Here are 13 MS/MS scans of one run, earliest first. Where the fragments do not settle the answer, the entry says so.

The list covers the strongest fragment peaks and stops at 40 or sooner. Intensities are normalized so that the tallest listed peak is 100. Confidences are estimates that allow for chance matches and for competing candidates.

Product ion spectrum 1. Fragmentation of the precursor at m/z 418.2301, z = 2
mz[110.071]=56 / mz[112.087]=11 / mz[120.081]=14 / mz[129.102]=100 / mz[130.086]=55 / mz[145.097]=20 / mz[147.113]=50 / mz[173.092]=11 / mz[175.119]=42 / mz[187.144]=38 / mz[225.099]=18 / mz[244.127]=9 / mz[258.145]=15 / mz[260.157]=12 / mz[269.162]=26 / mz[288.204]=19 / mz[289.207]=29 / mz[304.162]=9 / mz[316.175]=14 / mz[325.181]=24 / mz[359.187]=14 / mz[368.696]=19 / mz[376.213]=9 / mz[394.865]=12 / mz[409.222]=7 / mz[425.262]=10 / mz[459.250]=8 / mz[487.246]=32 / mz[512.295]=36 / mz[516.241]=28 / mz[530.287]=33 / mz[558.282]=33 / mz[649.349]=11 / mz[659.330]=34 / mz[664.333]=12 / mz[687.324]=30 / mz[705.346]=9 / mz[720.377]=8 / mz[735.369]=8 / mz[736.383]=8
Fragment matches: nothing assigned
Hits: no reliable match

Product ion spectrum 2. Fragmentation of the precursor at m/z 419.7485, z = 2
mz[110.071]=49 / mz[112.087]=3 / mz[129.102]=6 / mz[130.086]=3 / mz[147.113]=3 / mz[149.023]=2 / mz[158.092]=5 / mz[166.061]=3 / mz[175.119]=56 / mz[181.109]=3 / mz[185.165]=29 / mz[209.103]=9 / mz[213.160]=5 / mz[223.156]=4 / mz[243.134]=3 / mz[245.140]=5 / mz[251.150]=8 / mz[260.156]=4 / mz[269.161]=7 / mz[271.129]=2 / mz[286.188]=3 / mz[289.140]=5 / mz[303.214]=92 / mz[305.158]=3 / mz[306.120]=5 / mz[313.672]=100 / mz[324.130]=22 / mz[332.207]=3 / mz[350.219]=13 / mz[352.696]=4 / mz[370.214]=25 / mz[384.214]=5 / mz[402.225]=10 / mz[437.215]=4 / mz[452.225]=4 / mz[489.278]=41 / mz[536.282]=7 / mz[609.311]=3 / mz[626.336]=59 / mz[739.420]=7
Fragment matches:
- 110.071: immonium H
- 112.087: immonium R-NH3
- 158.092: y1-NH3+
- 175.119: y1+
- 181.109: int. HA-CO
- 185.165: a2+
- 209.103: int. HA
- 213.160: b2+
- 223.156: int. LH-CO
- 245.140: y4++
- 251.150: int. LH
- 286.188: y2-NH3+
- 303.214: y2+
- 305.158: y5-NH3++
- 313.672: y5++
- 324.130: int. HAD
- 332.207: b3-H2O+
- 350.219: b3+
- 370.214: y6++
- 437.215: int. LHAD
- 452.225: int. HADK
- 489.278: y4+
- 536.282: b5+
- 609.311: y5-NH3+
- 626.336: y5+
- 739.420: y6+
Hits: {"VLHADKR": 0.70}

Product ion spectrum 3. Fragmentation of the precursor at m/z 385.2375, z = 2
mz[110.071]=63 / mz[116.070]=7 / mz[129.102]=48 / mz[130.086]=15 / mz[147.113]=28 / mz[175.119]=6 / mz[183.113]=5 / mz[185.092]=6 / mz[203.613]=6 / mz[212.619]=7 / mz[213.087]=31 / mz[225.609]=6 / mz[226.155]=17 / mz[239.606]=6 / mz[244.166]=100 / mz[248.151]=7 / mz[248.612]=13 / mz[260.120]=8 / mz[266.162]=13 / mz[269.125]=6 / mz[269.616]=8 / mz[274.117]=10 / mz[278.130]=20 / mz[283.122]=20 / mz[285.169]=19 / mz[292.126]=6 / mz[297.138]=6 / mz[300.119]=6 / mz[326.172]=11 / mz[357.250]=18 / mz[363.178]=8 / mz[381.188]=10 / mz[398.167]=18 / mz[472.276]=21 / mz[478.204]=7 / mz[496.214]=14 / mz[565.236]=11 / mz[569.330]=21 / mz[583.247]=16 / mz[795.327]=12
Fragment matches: nothing assigned
Hits: unidentified

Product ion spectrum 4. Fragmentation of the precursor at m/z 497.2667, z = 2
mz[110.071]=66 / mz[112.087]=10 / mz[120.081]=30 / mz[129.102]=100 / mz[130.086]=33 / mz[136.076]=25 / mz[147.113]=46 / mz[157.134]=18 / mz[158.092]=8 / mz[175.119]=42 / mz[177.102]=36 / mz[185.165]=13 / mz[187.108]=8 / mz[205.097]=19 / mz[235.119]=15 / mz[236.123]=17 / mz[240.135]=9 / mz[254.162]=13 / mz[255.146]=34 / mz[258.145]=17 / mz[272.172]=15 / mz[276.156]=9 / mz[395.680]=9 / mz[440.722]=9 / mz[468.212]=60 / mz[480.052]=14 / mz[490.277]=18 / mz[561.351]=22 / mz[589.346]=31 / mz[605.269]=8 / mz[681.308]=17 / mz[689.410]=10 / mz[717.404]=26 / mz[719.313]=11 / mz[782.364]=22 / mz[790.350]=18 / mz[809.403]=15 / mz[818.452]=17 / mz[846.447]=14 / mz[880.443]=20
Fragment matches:
- 120.081: immonium F
- 129.102: y1-H2O+
- 130.086: y1-NH3+
- 147.113: y1+
- 157.134: a2+
- 258.145: y2-H2O+
- 276.156: y2+
- 440.722: y7++
- 681.308: y5+
- 809.403: y6+
- 880.443: y7+
Hits: {"IAKEEFEK": 0.90}
Precursor mass error: +1.0 ppm
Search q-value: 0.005
Likely also present: RIYGVQEK, charge 2, m/z 496.78; its peaks: b4+ 490.277, b5+ 589.346, b6+ 717.404, b7+ 846.447

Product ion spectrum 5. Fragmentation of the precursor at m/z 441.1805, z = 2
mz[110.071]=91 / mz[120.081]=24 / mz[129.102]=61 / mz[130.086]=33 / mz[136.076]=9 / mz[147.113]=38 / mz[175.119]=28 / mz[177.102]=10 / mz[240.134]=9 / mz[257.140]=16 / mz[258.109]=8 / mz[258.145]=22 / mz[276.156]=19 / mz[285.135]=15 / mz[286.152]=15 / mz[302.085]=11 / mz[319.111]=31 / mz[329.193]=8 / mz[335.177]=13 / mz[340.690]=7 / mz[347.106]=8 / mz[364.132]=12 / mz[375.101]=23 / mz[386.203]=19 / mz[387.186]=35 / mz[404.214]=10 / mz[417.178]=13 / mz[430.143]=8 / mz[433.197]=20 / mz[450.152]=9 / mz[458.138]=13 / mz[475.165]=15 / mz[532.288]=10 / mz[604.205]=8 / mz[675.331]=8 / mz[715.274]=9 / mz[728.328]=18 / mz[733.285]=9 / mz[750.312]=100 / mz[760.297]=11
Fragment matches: nothing assigned
Hits: unidentified

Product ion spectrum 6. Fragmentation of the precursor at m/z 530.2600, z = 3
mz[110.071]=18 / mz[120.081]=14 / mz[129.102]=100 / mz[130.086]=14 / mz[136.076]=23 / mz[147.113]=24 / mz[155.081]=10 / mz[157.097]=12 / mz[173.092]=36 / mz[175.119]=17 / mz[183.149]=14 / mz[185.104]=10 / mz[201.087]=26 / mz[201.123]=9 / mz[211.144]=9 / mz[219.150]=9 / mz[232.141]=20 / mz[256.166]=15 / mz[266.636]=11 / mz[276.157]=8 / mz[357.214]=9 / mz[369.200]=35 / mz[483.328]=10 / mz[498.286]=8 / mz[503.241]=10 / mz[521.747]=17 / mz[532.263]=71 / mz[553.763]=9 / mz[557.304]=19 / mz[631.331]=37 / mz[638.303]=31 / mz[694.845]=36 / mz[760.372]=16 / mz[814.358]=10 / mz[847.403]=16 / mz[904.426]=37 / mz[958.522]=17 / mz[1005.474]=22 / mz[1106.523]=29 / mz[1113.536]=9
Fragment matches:
- 129.102: y1-H2O+
- 130.086: y1-NH3+
- 147.113: y1+
- 173.092: a2+
- 201.087: b2+
- 276.157: y2+
- 638.303: y11++
- 694.845: y12++
Hits: {"AELGC[Carbamidomethyl]SRPIAEEEK": 0.90}
Precursor mass error: +1.2 ppm
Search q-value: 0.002

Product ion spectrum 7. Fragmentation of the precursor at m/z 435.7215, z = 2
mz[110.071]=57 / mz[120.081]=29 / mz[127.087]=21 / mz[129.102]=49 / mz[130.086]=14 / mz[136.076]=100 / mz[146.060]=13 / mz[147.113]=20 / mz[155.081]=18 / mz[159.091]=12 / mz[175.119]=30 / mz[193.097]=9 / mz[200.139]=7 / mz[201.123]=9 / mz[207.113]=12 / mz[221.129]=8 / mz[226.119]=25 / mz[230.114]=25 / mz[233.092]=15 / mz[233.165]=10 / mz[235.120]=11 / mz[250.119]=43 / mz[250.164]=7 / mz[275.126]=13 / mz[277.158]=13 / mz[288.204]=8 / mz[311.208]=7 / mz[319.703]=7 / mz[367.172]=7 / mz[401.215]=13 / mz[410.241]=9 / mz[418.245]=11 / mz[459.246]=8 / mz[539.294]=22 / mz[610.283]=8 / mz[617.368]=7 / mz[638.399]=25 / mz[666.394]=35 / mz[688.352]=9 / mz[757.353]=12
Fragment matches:
- 120.081: immonium F
- 129.102: y1-H2O+
- 130.086: y1-NH3+
- 136.076: immonium Y
- 147.113: y1+
- 233.165: a2+
- 610.283: y5+
- 757.353: y6+
Hits: {"IFNYADK": 0.70}

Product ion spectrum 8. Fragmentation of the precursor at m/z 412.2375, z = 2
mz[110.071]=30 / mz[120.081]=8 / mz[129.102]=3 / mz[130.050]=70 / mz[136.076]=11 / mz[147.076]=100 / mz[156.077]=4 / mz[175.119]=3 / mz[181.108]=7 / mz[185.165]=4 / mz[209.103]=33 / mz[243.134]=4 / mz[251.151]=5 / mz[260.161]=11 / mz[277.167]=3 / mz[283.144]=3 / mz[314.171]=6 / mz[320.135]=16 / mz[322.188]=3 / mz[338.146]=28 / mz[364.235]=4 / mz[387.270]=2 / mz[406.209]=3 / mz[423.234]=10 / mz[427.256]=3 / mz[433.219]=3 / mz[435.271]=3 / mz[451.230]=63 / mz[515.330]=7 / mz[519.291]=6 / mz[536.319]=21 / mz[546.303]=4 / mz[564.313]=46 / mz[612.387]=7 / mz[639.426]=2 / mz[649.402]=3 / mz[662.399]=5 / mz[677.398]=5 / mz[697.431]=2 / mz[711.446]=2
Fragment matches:
- 120.081: immonium F
- 147.076: a2+
- 175.119: y1+
- 260.161: a3+
- 322.188: y2+
- 435.271: y3+
- 519.291: y4-NH3+
- 536.319: y4+
- 649.402: y5+
Hits: {"SSITIFR": 0.80}

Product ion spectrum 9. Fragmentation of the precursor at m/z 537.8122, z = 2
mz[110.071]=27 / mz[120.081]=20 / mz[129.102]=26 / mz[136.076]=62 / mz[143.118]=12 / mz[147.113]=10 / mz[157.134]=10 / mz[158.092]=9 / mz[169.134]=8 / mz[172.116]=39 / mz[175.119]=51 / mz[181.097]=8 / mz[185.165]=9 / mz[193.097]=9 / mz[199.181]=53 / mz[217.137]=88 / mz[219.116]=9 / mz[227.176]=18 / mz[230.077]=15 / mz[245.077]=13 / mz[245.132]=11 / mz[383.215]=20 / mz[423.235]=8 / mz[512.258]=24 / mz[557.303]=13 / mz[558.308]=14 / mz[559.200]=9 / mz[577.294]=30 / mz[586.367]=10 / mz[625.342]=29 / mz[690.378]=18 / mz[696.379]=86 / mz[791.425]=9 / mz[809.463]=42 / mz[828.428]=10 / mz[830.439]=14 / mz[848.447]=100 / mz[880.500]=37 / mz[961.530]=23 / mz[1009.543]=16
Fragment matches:
- 158.092: y1-NH3+
- 175.119: y1+
- 199.181: a2+
- 227.176: b2+
- 577.294: y5+
- 690.378: y6+
- 791.425: y7+
- 830.439: y8-H2O+
- 848.447: y8+
- 961.530: y9+
Hits: {"ILGTISSIDR": 0.98}
Precursor mass error: +1.6 ppm
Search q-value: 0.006

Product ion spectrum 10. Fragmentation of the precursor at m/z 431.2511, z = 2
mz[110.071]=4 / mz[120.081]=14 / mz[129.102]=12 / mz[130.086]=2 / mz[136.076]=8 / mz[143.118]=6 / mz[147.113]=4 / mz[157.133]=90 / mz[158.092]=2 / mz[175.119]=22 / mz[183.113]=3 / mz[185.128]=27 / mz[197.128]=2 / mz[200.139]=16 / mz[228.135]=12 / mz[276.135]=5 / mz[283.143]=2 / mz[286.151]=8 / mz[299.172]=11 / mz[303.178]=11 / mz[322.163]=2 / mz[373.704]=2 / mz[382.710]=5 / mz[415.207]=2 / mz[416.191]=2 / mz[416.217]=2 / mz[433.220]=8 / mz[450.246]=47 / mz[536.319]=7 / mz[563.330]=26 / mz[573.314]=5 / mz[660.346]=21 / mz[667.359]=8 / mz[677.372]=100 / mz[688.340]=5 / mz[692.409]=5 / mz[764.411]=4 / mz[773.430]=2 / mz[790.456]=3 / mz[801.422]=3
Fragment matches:
- 120.081: immonium F
- 157.133: a2+
- 158.092: y1-NH3+
- 175.119: y1+
- 185.128: b2+
- 200.139: int. LN-CO
- 228.135: int. LN
- 276.135: int. FQ
- 286.151: y2-NH3+
- 299.172: b3+
- 303.178: y2+
- 433.220: y3-NH3+
- 450.246: y3+
- 563.330: y4+
- 660.346: y5-NH3+
- 677.372: y5+
- 773.430: y6-NH3+
- 790.456: y6+
Hits: {"ALNIFQR": 0.98}
Precursor mass error: +0.9 ppm
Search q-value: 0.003

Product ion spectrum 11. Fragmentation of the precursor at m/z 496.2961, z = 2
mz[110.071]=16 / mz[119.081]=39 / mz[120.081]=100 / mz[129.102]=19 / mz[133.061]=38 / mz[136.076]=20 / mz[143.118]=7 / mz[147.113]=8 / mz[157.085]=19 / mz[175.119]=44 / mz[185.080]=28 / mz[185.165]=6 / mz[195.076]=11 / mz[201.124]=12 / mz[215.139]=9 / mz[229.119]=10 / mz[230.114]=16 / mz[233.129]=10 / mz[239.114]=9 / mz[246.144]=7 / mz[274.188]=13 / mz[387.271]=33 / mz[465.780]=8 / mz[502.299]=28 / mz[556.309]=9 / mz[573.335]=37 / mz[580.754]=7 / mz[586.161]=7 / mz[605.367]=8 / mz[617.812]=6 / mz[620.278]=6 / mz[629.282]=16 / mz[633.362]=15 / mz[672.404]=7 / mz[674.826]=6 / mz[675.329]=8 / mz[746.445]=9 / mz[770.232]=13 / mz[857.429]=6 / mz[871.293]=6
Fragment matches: nothing assigned
Hits: not identified

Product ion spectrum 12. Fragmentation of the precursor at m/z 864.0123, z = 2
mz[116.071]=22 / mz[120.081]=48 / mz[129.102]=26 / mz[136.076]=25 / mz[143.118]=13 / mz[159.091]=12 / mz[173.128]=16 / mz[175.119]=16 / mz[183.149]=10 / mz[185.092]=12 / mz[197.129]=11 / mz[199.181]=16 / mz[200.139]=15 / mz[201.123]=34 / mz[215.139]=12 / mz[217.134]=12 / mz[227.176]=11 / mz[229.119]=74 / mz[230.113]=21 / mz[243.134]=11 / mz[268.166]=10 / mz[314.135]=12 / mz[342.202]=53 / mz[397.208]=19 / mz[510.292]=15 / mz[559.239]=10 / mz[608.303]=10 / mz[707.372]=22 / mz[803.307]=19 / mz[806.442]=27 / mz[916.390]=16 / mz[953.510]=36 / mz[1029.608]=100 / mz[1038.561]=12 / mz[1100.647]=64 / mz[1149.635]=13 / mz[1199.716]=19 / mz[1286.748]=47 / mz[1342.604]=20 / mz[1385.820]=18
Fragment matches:
- 120.081: immonium F
- 175.119: y1+
- 199.181: int. II-CO
- 201.123: a2+
- 215.139: int. EI-CO
- 227.176: int. II
- 229.119: b2+
- 243.134: int. EI
- 268.166: int. VAP
- 342.202: b3+
- 510.292: b5-H2O+
- 1029.608: y9+
- 1100.647: y10+
- 1199.716: y11+
- 1286.748: y12+
- 1385.820: y13+
Hits: {"VEIVSVAPLFAEAIIR": 0.90}
Precursor mass error: +4.1 ppm
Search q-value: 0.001

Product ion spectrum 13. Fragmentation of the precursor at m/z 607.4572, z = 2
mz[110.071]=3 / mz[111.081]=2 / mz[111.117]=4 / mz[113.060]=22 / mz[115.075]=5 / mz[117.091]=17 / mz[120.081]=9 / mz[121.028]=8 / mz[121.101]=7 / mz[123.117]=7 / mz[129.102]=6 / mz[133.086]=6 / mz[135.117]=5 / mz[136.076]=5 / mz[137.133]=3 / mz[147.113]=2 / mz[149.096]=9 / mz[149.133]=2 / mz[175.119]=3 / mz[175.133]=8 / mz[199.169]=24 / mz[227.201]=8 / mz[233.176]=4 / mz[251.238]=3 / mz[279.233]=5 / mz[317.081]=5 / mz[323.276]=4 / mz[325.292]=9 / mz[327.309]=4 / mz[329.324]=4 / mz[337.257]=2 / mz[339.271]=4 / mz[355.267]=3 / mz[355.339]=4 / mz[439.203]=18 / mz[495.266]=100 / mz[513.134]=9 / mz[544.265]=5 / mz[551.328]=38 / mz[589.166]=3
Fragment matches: nothing assigned
Hits: none found

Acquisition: The protease here was trypsin. Fragmentation by HCD; spectra measured on Orbitrap Exploris 480.